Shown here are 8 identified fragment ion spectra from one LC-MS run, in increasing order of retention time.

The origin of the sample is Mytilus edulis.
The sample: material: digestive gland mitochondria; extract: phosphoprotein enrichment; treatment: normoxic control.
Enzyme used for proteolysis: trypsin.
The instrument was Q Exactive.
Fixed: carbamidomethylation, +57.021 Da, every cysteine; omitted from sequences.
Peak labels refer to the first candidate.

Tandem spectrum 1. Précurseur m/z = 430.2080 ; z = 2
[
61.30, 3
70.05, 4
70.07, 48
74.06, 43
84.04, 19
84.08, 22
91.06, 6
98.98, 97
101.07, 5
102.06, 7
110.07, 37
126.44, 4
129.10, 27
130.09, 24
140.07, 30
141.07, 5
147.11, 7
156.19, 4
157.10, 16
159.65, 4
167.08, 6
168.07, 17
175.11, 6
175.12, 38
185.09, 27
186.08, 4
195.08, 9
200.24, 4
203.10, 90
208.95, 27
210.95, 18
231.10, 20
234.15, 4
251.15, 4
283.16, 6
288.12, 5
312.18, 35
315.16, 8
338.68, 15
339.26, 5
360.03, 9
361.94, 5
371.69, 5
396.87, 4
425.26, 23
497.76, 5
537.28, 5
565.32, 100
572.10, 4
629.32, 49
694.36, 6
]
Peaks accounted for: 175.12 y1 +R; 312.18 y2 +H; 425.26 y3 +I; 629.32 y5 +GM[+15.9949]; 315.16 y5²⁺; 231.10 b2 +TE; 288.12 b3 +G; 565.32 y5-CH4SO; 283.16 y5-CH4SO²⁺; 694.36 y6-CH4SO; 74.06 a1; 203.10 a2; 84.04 Imm-E-H2O; 102.06 Imm-E; 110.07 Imm-H
Best candidate: TEGM[+15.9949]IHR (confidence 99%)
Matched intensity: 50%
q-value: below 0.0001
Taxon: Mytilus edulis

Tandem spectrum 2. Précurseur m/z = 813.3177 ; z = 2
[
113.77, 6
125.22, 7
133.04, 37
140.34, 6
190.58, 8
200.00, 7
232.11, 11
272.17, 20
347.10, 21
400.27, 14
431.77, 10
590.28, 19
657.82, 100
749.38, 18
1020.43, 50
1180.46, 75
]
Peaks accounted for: 272.17 y2 +PR; 400.27 y3 +K; 1020.43 y8; 1180.46 y9 +C; 347.10 b3 +GEC; 133.04 Imm-C(cam)
Best candidate: GECVCGNCECKPR (confidence 90%)
Matched intensity: 53%
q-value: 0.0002
Taxon: Mytilus edulis

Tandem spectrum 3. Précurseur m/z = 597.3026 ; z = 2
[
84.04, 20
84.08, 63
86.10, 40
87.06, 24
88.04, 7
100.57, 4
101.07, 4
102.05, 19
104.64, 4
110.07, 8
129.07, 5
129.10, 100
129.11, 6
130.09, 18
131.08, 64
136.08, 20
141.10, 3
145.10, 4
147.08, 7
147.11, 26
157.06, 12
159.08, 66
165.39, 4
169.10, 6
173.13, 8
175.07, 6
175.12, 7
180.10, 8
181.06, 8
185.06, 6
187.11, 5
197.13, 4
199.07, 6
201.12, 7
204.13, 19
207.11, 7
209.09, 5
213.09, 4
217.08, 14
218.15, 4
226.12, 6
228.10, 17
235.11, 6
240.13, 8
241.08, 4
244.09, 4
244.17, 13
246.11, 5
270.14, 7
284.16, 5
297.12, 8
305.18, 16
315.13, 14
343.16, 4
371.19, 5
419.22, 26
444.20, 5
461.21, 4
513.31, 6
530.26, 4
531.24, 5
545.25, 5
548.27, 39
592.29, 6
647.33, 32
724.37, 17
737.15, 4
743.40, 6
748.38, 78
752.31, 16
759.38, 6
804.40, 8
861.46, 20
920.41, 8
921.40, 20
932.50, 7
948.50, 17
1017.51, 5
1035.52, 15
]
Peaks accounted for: 147.11 y1 +K; 204.13 y2 +G; 305.18 y3 +T; 419.22 y4 +N; 548.27 y5 +E; 647.33 y6 +V; 748.38 y7 +T; 861.46 y8 +L; 948.50 y9 +S; 1035.52 y10 +S; 159.08 b2 +SA; 246.11 b3 +S; 129.10 y1-H2O; 130.09 y1-NH3; 187.11 y2-NH3; 531.24 y5-NH3; 1017.51 y10-H2O; 228.10 b3-H2O; 315.13 b4-H2O; 131.08 a2; 147.08 internal-SS-CO; 157.06 internal-SS-H2O; 173.13 internal-SL-CO; 175.07 internal-SS; 201.12 internal-SL; 343.16 internal-VEN; 84.04 Imm-E-H2O; 84.08 Imm-K-NH3; 86.10 Imm-L/I; 87.06 Imm-N; 102.05 Imm-E
Best candidate: SASSLTVENTGK (confidence 99%)
Matched intensity: 70%
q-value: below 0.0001
Taxon: Mytilus edulis

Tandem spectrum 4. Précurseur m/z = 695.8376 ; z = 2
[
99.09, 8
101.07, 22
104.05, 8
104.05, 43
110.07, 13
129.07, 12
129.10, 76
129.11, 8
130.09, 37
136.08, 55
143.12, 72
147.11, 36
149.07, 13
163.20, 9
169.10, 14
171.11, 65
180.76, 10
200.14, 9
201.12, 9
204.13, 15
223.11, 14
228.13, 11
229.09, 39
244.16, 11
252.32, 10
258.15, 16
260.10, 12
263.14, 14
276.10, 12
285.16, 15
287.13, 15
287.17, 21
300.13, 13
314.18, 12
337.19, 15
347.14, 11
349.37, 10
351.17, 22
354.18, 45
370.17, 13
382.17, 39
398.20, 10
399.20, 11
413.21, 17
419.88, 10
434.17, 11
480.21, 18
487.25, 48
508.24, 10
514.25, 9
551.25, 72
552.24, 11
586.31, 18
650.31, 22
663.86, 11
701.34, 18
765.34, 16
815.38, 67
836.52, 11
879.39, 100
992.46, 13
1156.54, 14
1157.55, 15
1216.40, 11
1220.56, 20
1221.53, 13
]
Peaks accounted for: 147.11 y1 +K; 204.13 y2 +G; 351.17 y3 +M[+15.9949]; 480.21 y4 +E; 551.25 y5 +A; 650.31 y6 +V; 765.34 y7 +D; 879.39 y8 +N; 992.46 y9 +I; 1220.56 y12 +GGN; 171.11 b2 +VA; 228.13 b3 +G; 285.16 b4 +G; 399.20 b5 +N; 129.10 y1-H2O; 130.09 y1-NH3; 287.17 y3-CH4SO; 487.25 y5-CH4SO; 701.34 y7-CH4SO; 815.38 y8-CH4SO; 382.17 b5-NH3; 143.12 a2; 200.14 a3; 101.07 internal-AG-CO; 129.07 internal-AG; 229.09 internal-GGN; 300.13 internal-AGGN; 104.05 Imm-M
Best candidate: VAGGNINDVAEM[+15.9949]GK (confidence 99%)
Matched intensity: 64%
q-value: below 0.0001
Taxon: Mytilus edulis

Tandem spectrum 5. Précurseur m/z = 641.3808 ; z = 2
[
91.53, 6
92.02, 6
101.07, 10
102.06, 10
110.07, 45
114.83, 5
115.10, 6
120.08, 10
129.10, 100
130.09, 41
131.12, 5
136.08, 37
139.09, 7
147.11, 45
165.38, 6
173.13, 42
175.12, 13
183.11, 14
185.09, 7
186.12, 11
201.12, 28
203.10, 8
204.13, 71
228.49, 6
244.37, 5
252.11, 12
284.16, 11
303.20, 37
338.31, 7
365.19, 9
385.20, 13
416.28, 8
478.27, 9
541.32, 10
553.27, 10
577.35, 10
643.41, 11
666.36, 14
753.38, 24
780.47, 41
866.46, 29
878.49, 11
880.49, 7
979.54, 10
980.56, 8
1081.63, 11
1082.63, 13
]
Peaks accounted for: 147.11 y1 +K; 204.13 y2 +G; 303.20 y3 +V; 416.28 y4 +I; 643.41 y6 +NI; 780.47 y7 +H; 1081.63 y10 +TTV; 541.32 y10²⁺; 201.12 b2 +VT; 753.38 b7; 866.46 b8 +I; 979.54 b9 +I; 129.10 y1-H2O; 130.09 y1-NH3; 186.12 y2-H2O; 183.11 b2-H2O; 284.16 b3-H2O; 385.20 b4-H2O; 173.13 a2; 185.09 internal-TT-H2O; 203.10 internal-TT; 252.11 internal-HN; 365.19 internal-HNI; 478.27 internal-HNII; 110.07 Imm-H; 1082.63 y10+i
Best candidate: VTTTVHNIIVGK (confidence 99%)
Matched intensity: 77%
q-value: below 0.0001
Taxon: Mytilus edulis

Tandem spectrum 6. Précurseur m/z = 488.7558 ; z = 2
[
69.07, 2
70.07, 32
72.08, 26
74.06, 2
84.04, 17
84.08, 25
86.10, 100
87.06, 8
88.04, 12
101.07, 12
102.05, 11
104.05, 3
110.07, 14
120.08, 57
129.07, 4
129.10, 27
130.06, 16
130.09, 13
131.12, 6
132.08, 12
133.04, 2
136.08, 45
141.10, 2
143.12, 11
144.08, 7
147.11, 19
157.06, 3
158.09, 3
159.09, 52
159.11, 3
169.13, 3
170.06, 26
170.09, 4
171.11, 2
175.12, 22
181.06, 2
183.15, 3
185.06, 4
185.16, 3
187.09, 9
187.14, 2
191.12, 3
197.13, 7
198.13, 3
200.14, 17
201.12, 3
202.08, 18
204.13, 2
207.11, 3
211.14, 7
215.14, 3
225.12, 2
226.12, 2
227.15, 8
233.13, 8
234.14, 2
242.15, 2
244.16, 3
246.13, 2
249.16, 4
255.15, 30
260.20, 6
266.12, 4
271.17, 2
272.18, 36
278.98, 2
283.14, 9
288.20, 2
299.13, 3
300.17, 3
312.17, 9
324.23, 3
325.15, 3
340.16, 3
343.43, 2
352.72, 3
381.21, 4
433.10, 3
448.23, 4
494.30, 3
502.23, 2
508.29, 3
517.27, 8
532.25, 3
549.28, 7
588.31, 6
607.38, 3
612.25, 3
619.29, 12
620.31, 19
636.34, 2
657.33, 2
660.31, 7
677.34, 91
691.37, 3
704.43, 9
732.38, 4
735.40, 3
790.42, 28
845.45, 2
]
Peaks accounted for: 175.12 y1 +R; 288.20 y2 +I; 448.23 y3 +C; 549.28 y4 +T; 620.31 y5 +A; 677.34 y6 +G; 790.42 y7 +L; 300.17 b2 +WL; 158.09 y1-NH3; 271.17 y2-NH3; 532.25 y4-NH3; 660.31 y6-NH3; 272.18 a2; 242.15 internal-LGA; 74.06 Imm-T; 86.10 Imm-L/I; 133.04 Imm-C(cam); 159.09 Imm-W
Best candidate: WLGATCIR (confidence 99%)
Matched intensity: 36%
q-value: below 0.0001
Taxon: Mytilus edulis

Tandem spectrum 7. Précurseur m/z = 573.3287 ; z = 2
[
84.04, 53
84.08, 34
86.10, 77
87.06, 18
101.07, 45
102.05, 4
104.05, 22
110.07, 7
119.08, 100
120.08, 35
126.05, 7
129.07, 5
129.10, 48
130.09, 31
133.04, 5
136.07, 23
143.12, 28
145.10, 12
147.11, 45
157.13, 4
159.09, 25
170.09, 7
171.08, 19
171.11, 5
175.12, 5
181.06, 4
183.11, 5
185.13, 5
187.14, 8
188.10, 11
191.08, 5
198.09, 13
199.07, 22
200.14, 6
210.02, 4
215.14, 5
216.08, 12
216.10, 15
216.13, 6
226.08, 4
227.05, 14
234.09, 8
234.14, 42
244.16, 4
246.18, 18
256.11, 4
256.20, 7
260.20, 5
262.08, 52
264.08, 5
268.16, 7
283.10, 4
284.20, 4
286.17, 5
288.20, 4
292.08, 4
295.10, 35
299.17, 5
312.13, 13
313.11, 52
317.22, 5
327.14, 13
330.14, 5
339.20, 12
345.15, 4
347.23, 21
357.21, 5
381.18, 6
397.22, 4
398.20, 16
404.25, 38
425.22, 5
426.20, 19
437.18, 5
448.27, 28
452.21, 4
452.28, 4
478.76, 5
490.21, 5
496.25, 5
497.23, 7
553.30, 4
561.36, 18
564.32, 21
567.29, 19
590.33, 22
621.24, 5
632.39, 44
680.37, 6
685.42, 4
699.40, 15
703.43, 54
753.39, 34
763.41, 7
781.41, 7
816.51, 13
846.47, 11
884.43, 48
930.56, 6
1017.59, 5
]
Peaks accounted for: 147.11 y1 +K; 234.14 y2 +S; 347.23 y3 +L; 448.27 y4 +T; 561.36 y5 +L; 632.39 y6 +A; 703.43 y7 +A; 816.51 y8 +L; 930.56 y9 +N; 1017.59 y10 +S; 216.10 b2 +QS; 330.14 b3 +N; 129.10 y1-H2O; 130.09 y1-NH3; 216.13 y2-H2O; 685.42 y7-H2O; 198.09 b2-H2O; 199.07 b2-NH3; 312.13 b3-H2O; 313.11 b3-NH3; 425.22 b4-H2O; 426.20 b4-NH3; 496.25 b5-H2O; 497.23 b5-NH3; 680.37 b7-H2O; 781.41 b8-H2O; 101.07 a1; 188.10 a2; 564.32 precursor-H2O²⁺; 157.13 internal-LA-CO; 185.13 internal-LA; 187.14 internal-LT-CO; 215.14 internal-LT; 268.16 internal-ALT-H2O; 286.17 internal-ALT; 299.17 internal-NLA; 357.21 internal-AALT; 84.04 Imm-Q-NH3; 84.08 Imm-K-NH3; 86.10 Imm-L/I; 87.06 Imm-N
Best candidate: QSNLAALTLSK (confidence 99%)
Matched intensity: 51%
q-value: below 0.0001

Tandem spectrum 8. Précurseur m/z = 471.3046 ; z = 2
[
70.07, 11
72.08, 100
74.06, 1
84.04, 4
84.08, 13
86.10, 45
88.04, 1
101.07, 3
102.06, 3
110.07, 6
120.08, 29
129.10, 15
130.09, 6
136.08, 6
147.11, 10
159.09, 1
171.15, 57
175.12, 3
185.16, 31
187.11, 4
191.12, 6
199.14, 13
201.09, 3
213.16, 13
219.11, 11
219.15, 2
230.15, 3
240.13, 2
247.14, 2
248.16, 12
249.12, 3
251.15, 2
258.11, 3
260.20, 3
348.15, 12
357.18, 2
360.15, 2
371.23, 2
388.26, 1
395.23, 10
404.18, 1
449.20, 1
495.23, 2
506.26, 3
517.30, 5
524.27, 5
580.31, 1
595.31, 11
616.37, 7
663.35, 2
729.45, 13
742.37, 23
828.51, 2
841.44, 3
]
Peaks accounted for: 147.11 y1 +K; 260.20 y2 +L; 388.26 y3 +Q; 517.30 y4 +E; 616.37 y5 +V; 729.45 y6 +L; 828.51 y7 +V; 213.16 b2 +LV; 129.10 y1-H2O; 130.09 y1-NH3; 371.23 y3-NH3; 185.16 a2; 258.11 internal-EQ; 357.18 internal-VEQ; 72.08 Imm-V; 84.04 Imm-E-H2O; 84.08 Imm-K-NH3; 86.10 Imm-L/I; 101.07 Imm-Q; 102.06 Imm-E
Best candidate: LVLVEQLK (confidence 99%)
Matched intensity: 52%
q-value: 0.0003
Taxon: Mytilus edulis